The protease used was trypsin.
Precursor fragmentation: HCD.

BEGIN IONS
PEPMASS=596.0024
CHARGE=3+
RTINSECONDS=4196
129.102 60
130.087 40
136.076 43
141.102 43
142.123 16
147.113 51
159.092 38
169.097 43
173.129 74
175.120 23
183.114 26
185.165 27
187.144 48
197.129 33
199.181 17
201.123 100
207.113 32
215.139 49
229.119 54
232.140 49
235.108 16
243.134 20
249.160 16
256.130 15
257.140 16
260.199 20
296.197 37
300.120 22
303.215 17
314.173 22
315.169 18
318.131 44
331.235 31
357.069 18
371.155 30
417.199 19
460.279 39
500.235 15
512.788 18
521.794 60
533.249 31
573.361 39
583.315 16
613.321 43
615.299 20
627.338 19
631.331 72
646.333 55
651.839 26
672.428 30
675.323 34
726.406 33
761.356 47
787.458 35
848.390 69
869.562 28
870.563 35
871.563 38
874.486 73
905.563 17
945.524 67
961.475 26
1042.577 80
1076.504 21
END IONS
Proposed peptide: ITVTTDLPASDVLEALK (secure)
PTMs: none; Explained intensity: 49%; Cleavages seen: 12 of 16; Residues the ladder does not order: I1-T2, V3-D6
Identified fragments: 129.102 y1-H2O; 130.087 y1-NH3; 147.113 y1; 187.144 a2; 197.129 b2-H2O; 215.139 b2; 256.130 internal PAS; 260.199 y2; 296.197 b3-H2O; 300.120 internal TTD-H2O; 314.173 internal LEA; 318.131 internal TTD; 331.235 y3; 371.155 internal PASD; 417.199 internal VTTD; 460.279 y4; 512.788 y10-H2O++; 521.794 y10++; 573.361 y5; 613.321 b6-H2O; 627.338 y12-NH3++; 631.331 b6; 672.428 y6; 726.406 b7-H2O; 787.458 y7; 874.486 y8; 945.524 y9; 1042.577 y10
Further peaks fit a co-eluting peptide: LDLSDLWDGR [z=2] - 175.120 y1; 229.119 b2; 232.140 y2; 533.249 y4; 646.333 y5; 761.356 y6; 848.390 y7; 961.475 y8; 1076.504 y9